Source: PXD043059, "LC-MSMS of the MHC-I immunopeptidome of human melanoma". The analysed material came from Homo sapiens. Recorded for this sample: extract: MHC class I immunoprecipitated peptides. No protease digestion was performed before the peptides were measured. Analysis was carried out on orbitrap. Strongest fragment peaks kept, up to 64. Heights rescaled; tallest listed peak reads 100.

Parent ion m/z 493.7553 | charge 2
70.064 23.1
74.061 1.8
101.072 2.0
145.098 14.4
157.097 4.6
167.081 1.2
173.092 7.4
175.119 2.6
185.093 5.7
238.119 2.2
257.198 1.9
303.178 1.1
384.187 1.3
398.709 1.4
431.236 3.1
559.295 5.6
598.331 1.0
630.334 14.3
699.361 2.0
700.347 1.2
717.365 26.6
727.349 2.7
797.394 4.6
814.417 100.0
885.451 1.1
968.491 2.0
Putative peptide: TAPSAQQQR
Est. probability: 99%
Mods: none
Molecular formula: C39H67N15O15
Error: +2.0 ppm
Matched intensity: 95%
Backbone bonds with an ion: 8 of 8
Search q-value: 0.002
Source protein: Calcium-responsive transactivator (SS18L1, O75177)
Residues: 374-382
Protein's organism: Homo sapiens
Observed mass: 985.496 Da
Explained peaks:
814.417,y7
717.365,y6
70.064,imm. P
145.098,a2
630.334,y5
173.092,b2
185.093,internal PS
559.295,y4
157.097,internal PS-CO
797.394,y7-NH3
431.236,y3
175.119,y1
699.361,y6-H2O
101.072,imm. Q
74.061,a1
398.709,y7-H2O^2
384.187,internal PSAQ
167.081,internal PS-H2O
885.451,y8
303.178,y2